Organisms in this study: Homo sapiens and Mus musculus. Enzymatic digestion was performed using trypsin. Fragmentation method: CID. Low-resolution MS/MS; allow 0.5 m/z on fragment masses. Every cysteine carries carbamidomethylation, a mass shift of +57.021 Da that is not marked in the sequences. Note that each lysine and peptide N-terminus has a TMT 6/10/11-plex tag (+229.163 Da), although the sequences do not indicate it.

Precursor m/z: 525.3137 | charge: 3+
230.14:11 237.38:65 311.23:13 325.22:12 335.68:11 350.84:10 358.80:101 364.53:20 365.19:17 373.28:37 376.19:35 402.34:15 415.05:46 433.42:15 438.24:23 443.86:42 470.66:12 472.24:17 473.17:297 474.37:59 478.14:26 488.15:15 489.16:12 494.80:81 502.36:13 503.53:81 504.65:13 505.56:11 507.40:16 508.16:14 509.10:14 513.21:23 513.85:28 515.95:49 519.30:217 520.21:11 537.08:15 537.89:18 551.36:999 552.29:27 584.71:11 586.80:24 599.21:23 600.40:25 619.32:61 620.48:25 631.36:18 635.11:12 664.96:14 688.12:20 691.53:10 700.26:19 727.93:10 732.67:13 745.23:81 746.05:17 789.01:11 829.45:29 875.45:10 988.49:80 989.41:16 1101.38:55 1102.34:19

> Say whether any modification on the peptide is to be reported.
None to report.

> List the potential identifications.
1) LLYPLGGQTNLR: very high, 99%

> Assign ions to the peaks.
| m/z | ion |
|---|---|
| 503.53 | y4 |
| 688.12 | y6 |
| 745.23 | y7 |
| 373.28 | y7^2 |
| 478.14 | y9^2 |
| 619.32 | b3 |
| 358.80 | b4^2 |
| 829.45 | b5 |
| 443.86 | b6^2 |
| 586.80 | b9^2 |
| 438.24 | b2-H2O |
| 519.30 | p-H2O^3 |
| 504.65 | y4 13C |
| 620.48 | b3 13C |
| 746.05 | y7 13C |

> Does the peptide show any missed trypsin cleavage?
It has none.

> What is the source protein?
Nucleoporin NUP188 (NUP188, Q5SRE5, Homo sapiens), residues 501 to 512 (shared; other genes: 1).

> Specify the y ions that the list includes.
y4, y6, y7 and y9.